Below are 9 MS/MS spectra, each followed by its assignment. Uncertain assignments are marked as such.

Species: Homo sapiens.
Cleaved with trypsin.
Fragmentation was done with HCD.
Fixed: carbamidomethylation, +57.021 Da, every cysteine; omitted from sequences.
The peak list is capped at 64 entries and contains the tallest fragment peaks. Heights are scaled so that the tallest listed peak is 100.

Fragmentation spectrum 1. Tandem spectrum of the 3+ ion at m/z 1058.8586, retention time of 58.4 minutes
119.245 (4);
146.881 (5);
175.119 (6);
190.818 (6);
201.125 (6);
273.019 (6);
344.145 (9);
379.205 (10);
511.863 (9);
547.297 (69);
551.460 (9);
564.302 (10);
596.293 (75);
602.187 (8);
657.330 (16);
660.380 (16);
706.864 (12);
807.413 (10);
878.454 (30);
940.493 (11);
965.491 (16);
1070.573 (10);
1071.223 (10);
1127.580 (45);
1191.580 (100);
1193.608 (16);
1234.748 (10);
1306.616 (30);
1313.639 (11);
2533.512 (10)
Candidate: LSEEELKQLENVLDDLDPESAM(ox)LPAGFR
Assignment confidence: good, 90%
Not ruled out: none
Mass error: +3.2 ppm
Share of listed intensity explained: 81%
Taxon: Homo sapiens
Fragment annotation: 1191.58 [y11]; 596.29 [y11++]; 547.30 [y5]; 1127.58 [y11-CH4SO]; 878.45 [y8]; 1306.62 [y12]; 965.49 [y9]; 660.38 [y6]; 657.33 [b11++]; 706.86 [b12++]; 1313.64 [b11]; 807.41 [y7]; 1070.57 [b9]; 379.21 [y3]; 344.15 [int. LDD]; 175.12 [y1]; 201.13 [b2]

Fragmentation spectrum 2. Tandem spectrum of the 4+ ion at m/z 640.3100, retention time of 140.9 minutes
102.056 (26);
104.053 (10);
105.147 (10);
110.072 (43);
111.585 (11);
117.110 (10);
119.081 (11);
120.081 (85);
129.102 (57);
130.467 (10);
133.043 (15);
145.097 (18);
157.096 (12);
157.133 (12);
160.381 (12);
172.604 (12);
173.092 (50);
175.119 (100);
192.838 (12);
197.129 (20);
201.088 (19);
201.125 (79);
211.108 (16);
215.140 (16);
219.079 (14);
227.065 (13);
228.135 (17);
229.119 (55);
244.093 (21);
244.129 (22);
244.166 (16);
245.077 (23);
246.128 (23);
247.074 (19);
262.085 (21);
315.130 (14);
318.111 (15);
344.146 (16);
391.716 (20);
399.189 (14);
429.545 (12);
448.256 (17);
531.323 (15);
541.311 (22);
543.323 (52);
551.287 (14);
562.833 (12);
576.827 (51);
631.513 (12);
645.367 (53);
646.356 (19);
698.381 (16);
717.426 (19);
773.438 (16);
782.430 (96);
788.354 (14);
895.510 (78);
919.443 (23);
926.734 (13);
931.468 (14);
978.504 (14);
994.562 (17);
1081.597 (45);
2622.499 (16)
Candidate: VEDMAELTCLN(deam)EASVLHNLKDR
Assignment confidence: fair, 70%
Not ruled out: VEDMAELTCLNEASVLHNLKDR isolated at M+1 (speculative, 25%)
A deamidated peptide is hard to tell from a heavier isotope of the unmodified one.
Taxon: Homo sapiens
Fragment annotation for the first candidate: 175.12 [y1]; 782.43 [y6]; 201.13 [a2]; 895.51 [y7]; 229.12 [b2]; 645.37 [y5]; 576.83 [y10++]; 173.09 [int. AE-CO]; 1081.60 [y9]; 110.07 [imm(H)]; 102.06 [imm(E)]; 245.08 [int. ED]; 244.13 [int. KD]; 541.31 [y9++]; 262.09 [int. TC]; 197.13 [int. LT-H2O]; 391.72 [y6++]; 201.09 [int. AE]; 247.07 [int. DM]; 994.56 [y8]; 228.14 [int. NL]; 448.26 [y7++]; 215.14 [int. LT]; 211.11 [b2-H2O]; 344.15 [b3]; 318.11 [int. DMA]; 531.32 [y4]; 133.04 [imm(C(cam))]; 219.08 [int. DM-CO]; 788.35 [b7]; 227.07 [int. ED-H2O]; 104.05 [imm(M)]

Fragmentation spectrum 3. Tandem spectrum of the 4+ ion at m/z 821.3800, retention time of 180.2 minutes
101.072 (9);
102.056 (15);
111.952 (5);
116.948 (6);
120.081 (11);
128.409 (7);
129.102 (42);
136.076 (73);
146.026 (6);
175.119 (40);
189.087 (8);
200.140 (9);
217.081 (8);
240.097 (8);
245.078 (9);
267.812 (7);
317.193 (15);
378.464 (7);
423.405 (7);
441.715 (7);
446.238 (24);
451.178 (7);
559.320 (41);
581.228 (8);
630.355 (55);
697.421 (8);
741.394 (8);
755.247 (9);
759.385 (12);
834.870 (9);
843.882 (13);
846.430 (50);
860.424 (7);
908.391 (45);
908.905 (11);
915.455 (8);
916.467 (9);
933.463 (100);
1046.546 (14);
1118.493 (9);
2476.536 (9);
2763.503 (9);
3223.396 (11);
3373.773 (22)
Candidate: AKVDEFPLCGHMVSDEYEQLSSEALEAAR isolated at M+1
Assignment confidence: fair, 65%
Not ruled out: AKVDEFPLCGHMVSDEYEQ(deam)LSSEALEAAR (speculative, 20%)
A deamidated peptide is hard to tell from a heavier isotope of the unmodified one.
Taxon: Homo sapiens
Fragment annotation for the first candidate: 933.46 [y9]; 136.08 [imm(Y)]; 630.36 [y6]; 846.43 [y8]; 559.32 [y5]; 175.12 [y1]; 446.24 [y4]; 102.06 [imm(E)]; 317.19 [y3]; 1046.55 [y10]; 843.88 [b15++]; 120.08 [imm(F)]; 834.87 [b15-H2O++]; 245.08 [int. DE]; 1118.49 [b19++]; 101.07 [imm(Q)]; 200.14 [b2]; 741.39 [y7-H2O]; 915.46 [y9-H2O]; 217.08 [int. SE]; 189.09 [int. SE-CO]

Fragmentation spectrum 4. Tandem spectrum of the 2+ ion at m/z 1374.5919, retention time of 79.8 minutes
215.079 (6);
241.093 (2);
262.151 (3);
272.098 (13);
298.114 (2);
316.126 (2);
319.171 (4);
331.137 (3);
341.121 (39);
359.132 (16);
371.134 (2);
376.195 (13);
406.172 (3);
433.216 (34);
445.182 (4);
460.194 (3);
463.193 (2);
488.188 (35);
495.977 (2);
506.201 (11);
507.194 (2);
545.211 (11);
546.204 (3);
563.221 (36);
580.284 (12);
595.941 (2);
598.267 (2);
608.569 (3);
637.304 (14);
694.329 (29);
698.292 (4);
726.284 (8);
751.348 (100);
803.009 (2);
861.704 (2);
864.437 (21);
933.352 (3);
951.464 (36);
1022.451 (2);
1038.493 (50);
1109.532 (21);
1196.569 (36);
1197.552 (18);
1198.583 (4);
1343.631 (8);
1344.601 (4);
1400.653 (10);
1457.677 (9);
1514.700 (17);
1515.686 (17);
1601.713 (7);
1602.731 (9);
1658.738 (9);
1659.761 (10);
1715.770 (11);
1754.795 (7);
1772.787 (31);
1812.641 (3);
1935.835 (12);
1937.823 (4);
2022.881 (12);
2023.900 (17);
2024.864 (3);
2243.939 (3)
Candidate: (carb)-GGGGSFGYSYGGGSGGGFSASSLGGGFGGGSR
Assignment confidence: firm, 99%
Not ruled out: none
Mass error: +3.5 ppm
Share of listed intensity explained: 86%
Taxon: Homo sapiens
Fragment annotation: 751.35 [y9]; 1038.49 [y12]; 341.12 [b5-H2O]; 951.46 [y11]; 1196.57 [y14]; 563.22 [b7]; 488.19 [b6-H2O]; 433.22 [y5]; 1772.79 [y22]; 694.33 [y8]; 1109.53 [y13]; 864.44 [y10]; 1514.70 [y18]; 2023.90 [y24 isotope]; 359.13 [b5]; 637.30 [y7]; 376.20 [y4]; 272.10 [b4]; 580.28 [y6]; 2022.88 [y24]; 1935.84 [y23]; 506.20 [b6]; 545.21 [b7-H2O]; 1715.77 [y21]; 1400.65 [y16]; 1658.74 [y20]; 1457.68 [y17]; 726.28 [b8]; 1343.63 [y15]; 1601.71 [y19]; 1754.80 [y22-H2O]; 215.08 [b3]; 698.29 [a8]; 319.17 [y3]; 262.15 [y2]; 331.14 [a5]

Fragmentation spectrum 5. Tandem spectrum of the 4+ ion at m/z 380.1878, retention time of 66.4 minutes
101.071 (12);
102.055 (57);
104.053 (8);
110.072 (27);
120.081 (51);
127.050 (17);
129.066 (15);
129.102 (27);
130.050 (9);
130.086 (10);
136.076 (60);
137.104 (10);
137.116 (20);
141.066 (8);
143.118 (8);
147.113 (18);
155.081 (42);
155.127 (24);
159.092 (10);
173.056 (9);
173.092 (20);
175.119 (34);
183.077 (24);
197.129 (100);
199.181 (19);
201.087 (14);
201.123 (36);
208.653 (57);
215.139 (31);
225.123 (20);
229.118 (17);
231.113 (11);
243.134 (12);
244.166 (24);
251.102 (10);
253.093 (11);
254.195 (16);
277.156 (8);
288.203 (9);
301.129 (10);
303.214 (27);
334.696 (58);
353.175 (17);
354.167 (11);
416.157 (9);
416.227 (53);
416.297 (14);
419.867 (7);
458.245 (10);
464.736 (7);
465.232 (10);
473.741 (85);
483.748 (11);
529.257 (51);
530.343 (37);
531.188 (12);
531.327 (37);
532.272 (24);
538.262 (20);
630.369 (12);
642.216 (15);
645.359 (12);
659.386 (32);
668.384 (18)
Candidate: ELEAEN(deam)YHDIKR
Assignment confidence: firm, 99%
Not ruled out: none
Mass error: +4.1 ppm
Share of listed intensity explained: 55%
Taxon: Homo sapiens
Fragment annotation: 473.74 [y7++]; 136.08 [imm(Y)]; 334.70 [y5++]; 102.06 [a1]; 208.65 [y3++]; 416.23 [y6++]; 529.26 [y8-H2O++]; 531.33 [y4]; 201.12 [int. DI-CO]; 175.12 [y1]; 215.14 [a2]; 303.21 [y2]; 110.07 [imm(H)]; 183.08 [int. EA-H2O]; 173.09 [int. EA-CO]; 225.12 [b2-H2O]; 538.26 [y8++]; 668.38 [y5]; 229.12 [int. DI]; 416.30 [y3]; 201.09 [int. EA]; 243.13 [b2]; 253.09 [int. HD]; 354.17 [b3-H2O]; 465.23 [y7-NH3++]; 301.13 [int. YH]; 416.16 [int. N(deam)YH]; 464.74 [y7-H2O++]

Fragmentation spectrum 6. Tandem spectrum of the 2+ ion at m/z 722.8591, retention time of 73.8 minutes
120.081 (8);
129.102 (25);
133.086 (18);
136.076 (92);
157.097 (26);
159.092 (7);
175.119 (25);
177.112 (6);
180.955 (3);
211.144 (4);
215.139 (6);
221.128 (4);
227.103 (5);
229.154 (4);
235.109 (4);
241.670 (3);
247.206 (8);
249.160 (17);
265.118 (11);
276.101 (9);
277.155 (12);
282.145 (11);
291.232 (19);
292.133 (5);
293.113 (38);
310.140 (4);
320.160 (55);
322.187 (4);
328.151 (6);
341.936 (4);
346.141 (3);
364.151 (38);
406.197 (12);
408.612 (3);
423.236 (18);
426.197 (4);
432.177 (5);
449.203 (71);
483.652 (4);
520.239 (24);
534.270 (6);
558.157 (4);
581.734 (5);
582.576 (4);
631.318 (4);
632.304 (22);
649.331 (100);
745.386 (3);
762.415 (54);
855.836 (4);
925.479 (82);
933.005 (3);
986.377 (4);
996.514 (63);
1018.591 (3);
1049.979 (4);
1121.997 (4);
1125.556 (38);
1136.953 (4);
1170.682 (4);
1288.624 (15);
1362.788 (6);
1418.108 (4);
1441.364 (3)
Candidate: (carb)-LYEAYLPETFR
Assignment confidence: firm, 99%
Not ruled out: none
Mass error: +0.1 ppm
Share of listed intensity explained: 82%
Taxon: Homo sapiens
Fragment annotation: 649.33 [y5]; 136.08 [imm(Y)]; 925.48 [y7]; 449.20 [b3]; 996.51 [y8]; 320.16 [b2]; 762.42 [y6]; 1125.56 [y9]; 293.11 [int. YE]; 364.15 [int. YEA]; 157.10 [b1]; 175.12 [y1]; 129.10 [a1]; 520.24 [b4]; 632.30 [y5-NH3]; 423.24 [y3]; 249.16 [int. YL-CO]; 1288.62 [y10]; 277.16 [int. YL]; 265.12 [int. YE-CO]; 120.08 [imm(F)]; 328.15 [int. PET]; 534.27 [y4-H2O]; 227.10 [int. PE]; 310.14 [int. PET-H2O]; 322.19 [y2]; 211.14 [int. LP]; 235.11 [int. AY]; 631.32 [y5-H2O]; 346.14 [int. YEA-H2O]; 745.39 [y6-NH3]

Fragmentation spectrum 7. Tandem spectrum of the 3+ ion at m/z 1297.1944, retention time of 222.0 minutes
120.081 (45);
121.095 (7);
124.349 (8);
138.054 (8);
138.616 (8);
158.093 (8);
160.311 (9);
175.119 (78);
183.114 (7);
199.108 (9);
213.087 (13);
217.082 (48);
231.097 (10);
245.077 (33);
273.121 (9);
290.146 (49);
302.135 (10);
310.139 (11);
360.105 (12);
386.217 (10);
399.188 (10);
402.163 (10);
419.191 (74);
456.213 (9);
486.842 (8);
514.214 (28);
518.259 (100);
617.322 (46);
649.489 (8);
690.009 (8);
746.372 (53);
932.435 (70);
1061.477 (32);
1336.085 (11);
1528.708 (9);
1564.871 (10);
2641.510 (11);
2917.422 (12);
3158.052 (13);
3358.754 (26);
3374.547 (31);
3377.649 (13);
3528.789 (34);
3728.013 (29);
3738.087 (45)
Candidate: SEFPTEADLEDFTEAAVDEDDEDEEEGEEVVEDR
Assignment confidence: good, 90%
Not ruled out: none
Mass error: +2.8 ppm
Share of listed intensity explained: 68%
Taxon: Homo sapiens
Fragment annotation: 518.26 [y4]; 175.12 [y1]; 419.19 [y3]; 932.44 [y8]; 746.37 [y6]; 290.15 [y2]; 217.08 [b2]; 617.32 [y5]; 120.08 [imm(F)]; 245.08 [int. ED]; 1061.48 [y9]; 514.21 [int. PTEAD]; 213.09 [int. TE-H2O]; 360.11 [int. DED]; 302.14 [int. TEA]; 399.19 [int. PTEA]; 402.16 [y3-NH3]; 231.10 [int. TE]; 199.11 [int. PT]; 273.12 [y2-NH3]; 158.09 [y1-NH3]

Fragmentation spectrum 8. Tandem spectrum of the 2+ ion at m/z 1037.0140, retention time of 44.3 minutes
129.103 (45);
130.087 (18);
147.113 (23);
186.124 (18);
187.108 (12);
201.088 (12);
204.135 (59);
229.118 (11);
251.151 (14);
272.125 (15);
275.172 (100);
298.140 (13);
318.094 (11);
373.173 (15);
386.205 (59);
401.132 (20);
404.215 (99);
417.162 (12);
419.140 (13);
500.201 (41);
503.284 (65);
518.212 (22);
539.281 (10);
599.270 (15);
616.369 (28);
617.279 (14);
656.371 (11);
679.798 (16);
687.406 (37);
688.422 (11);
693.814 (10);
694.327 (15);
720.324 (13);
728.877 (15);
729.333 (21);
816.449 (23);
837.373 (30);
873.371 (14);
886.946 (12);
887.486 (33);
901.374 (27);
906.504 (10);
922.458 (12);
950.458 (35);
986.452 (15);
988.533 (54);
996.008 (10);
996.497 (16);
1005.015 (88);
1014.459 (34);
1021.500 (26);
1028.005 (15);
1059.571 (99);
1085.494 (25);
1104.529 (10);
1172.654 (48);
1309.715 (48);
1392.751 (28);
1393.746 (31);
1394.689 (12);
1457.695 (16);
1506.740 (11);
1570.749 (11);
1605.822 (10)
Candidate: VSDDTVM(ox)HLATAEALVEAGK
Assignment confidence: firm, 99%
Not ruled out: none
Mass error: +1.9 ppm
Share of listed intensity explained: 87%
Taxon: Homo sapiens
Fragment annotation: 275.17 [y3]; 404.22 [y4]; 1059.57 [y11]; 1005.02 [precursor-CH4SO++]; 503.28 [y5]; 386.21 [y4-H2O]; 204.14 [y2]; 988.53 [y10]; 1309.72 [y13]; 1172.65 [y12]; 129.10 [y1-H2O]; 500.20 [b5-H2O]; 687.41 [y7]; 950.46 [b9-CH4SO]; 1014.46 [b9]; 887.49 [y9]; 1393.75 [y14-CH4SO isotope]; 837.37 [b8-CH4SO]; 616.37 [y6]; 1392.75 [y14-CH4SO]; 901.37 [b8]; 1021.50 [b10-CH4SO]; 1085.49 [b10]; 816.45 [y8]; 147.11 [y1]; 518.21 [b5]; 729.33 [b14++]; 186.12 [y2-H2O]; 130.09 [y1-NH3]; 599.27 [b6-H2O]; 272.13 [int. AEA]; 373.17 [int. ATAE]; 1028.01 [precursor-H2O++]; 728.88 [y14++]; 251.15 [int. HL]; 617.28 [b6]; 720.32 [b14-H2O++]; 419.14 [int. SDDT]; 201.09 [int. AE]; 187.11 [b2]; 417.16 [b4]; 318.09 [int. SDD]; 1570.75 [b15]; 1506.74 [b15-CH4SO]; 229.12 [int. VE]; 1605.82 [b16-CH4SO]; 693.81 [b13++]

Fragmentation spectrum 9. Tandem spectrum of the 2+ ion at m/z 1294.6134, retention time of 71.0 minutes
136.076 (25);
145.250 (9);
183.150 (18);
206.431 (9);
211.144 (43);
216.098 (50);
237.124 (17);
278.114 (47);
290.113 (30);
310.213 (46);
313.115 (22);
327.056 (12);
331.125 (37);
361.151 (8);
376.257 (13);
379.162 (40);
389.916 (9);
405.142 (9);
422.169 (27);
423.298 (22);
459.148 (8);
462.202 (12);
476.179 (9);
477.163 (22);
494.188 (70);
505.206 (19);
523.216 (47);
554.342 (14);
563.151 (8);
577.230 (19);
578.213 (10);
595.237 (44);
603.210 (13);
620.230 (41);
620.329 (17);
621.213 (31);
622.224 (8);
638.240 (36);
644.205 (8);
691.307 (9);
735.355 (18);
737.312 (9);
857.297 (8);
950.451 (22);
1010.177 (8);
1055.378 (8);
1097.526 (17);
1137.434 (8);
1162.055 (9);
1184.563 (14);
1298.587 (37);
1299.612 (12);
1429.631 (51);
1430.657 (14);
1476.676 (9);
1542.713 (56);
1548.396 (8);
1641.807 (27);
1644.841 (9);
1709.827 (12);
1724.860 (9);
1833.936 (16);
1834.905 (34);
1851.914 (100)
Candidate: (carb)-TYNTDVPLVLMNSFNTDEDTKK
Assignment confidence: firm, 99%
Not ruled out: none
Mass error: +0.4 ppm
Share of listed intensity explained: 77%
Taxon: Homo sapiens
Fragment annotation: 1851.91 [y16]; 494.19 [int. YNTD]; 1542.71 [y13]; 1429.63 [y12]; 216.10 [int. NT]; 278.11 [int. YN]; 523.22 [b4]; 310.21 [int. VPL]; 211.14 [int. PL]; 620.23 [b5-H2O]; 379.16 [int. YNT]; 1298.59 [y11]; 331.13 [int. NTD]; 638.24 [b5]; 1834.91 [y16-NH3]; 621.21 [b5-NH3]; 290.11 [b2-H2O]; 1641.81 [y14]; 422.17 [b3]; 136.08 [imm(Y)]; 313.12 [int. NTD-H2O]; 423.30 [int. PLVL]; 950.45 [y8]; 505.21 [b4-H2O]; 183.15 [int. PL-CO]; 735.36 [y6]; 620.33 [y5]; 1097.53 [y9]; 1833.94 [y16-H2O]; 554.34 [int. PLVLM]; 1184.56 [y10]; 376.26 [y3]; 737.31 [b6]; 405.14 [b3-NH3]; 361.15 [int. YNT-H2O]